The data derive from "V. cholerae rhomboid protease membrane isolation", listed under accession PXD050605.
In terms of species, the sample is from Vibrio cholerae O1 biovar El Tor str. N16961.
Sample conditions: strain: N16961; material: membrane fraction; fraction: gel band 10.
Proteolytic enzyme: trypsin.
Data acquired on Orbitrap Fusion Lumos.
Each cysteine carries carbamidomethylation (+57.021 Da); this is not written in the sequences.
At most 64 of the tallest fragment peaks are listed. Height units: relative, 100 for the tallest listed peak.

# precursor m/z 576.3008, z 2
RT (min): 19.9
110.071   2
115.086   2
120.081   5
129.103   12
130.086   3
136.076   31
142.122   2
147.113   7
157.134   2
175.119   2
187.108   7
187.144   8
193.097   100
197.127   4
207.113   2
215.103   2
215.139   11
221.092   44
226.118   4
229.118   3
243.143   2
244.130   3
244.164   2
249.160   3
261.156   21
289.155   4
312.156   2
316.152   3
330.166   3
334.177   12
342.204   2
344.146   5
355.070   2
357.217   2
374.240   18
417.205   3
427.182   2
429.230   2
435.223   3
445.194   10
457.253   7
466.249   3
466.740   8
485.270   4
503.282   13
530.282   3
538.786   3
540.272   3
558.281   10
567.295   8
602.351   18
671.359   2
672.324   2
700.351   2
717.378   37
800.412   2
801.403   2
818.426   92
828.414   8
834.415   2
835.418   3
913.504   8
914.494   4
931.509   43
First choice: GYLTDVELNK
Posterior probability: 0.99
Mass error: +0.0 ppm | Backbone bonds with an ion: 8 of 9 | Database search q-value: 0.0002 | Protein: ATP synthase subunit alpha (atpA, Q9KNH3) | Protein positions: 454-463 | Organism: Vibrio cholerae
Marked peaks: y1-H2O (129.103), y1-NH3 (130.086), imm Y (136.076), y1 (147.113), int DV-CO (187.108), int LT-CO (187.144), a2 (193.097), int LT-H2O (197.127), int DV (215.103), int LT (215.139), b2 (221.092), int VE (229.118), y2-NH3 (244.130), y2 (261.156), int LTD-H2O (312.156), int TDV (316.152), int LTD (330.166), b3 (334.177), int VEL (342.204), int DVE (344.146), y3-NH3 (357.217), y3 (374.240), b4 (435.223), int TDVE (445.194), y8-H2O++ (457.253), y4-H2O (485.270), y4 (503.282), y9-H2O++ (538.786), p-H2O++ (567.295), y5 (602.351), y6-NH3 (700.351), y6 (717.378), y7-H2O (800.412), y7-NH3 (801.403), y7 (818.426), y8-H2O (913.504), y8 (931.509)